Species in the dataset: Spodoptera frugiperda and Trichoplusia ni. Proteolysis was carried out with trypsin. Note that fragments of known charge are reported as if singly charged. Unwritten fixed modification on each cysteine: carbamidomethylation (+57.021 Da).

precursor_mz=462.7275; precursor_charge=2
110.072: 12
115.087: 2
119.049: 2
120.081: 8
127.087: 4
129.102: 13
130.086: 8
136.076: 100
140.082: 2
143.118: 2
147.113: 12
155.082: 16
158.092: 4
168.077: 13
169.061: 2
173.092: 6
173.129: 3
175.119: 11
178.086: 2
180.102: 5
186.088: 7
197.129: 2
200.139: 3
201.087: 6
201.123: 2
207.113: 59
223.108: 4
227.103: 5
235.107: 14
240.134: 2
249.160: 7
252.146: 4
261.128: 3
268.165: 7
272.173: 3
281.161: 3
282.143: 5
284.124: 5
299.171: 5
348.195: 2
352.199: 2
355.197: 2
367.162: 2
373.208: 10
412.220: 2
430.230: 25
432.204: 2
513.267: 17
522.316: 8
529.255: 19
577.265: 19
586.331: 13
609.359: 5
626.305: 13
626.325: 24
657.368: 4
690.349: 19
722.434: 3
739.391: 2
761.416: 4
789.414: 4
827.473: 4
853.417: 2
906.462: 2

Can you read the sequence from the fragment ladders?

Taking the precursor at m/z 462.7275 with its charge of 2+, we get a neutral mass of 923.440 Da.

We read the y series from the C-terminus, starting from water plus a proton (19.018):
y1 147.113: +128.095 = K
y3 373.208: +226.095 = maybe E + P; order not shown
y4 430.230: +57.022 = G
y5 577.265: +147.035 = M(+15.99)
y6 690.349: +113.084 = L/I
y7 853.417: +163.068 = Y
Final y -> MH+: 71.03 = A

b series (read from the N-terminus; start 1.007, a proton):
b2 235.107: +234.100 = maybe A + Y, or F + S, or H + P; order not shown
b3 348.195: +113.088 = L/I

These steps get as far as AYLM(+15.99)G[226.095]K, leaving the gaps open. Read L as L or I.

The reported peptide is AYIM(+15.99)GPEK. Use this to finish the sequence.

PE weighs 226.095, for the gap of 226.095.
Total: 923.442 Da calculated, 923.440 Da from the precursor.

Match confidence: 99%
Peak assignments:
  147.11 y1
  373.21 y3
  430.23 y4
  577.27 y5
  690.35 y6
  853.42 y7
  235.11 b2
  348.20 b3
  129.10 y1-H2O
  130.09 y1-NH3
  355.20 y3-H2O
  412.22 y4-H2O
  513.27 y5-CH4SO
  789.41 y7-CH4SO
  207.11 a2
  127.09 GP-CO internal
  155.08 GP internal
  227.10 PE internal
  261.13 IM(+15.99) internal
  284.12 GPE internal
  136.08 immonium Y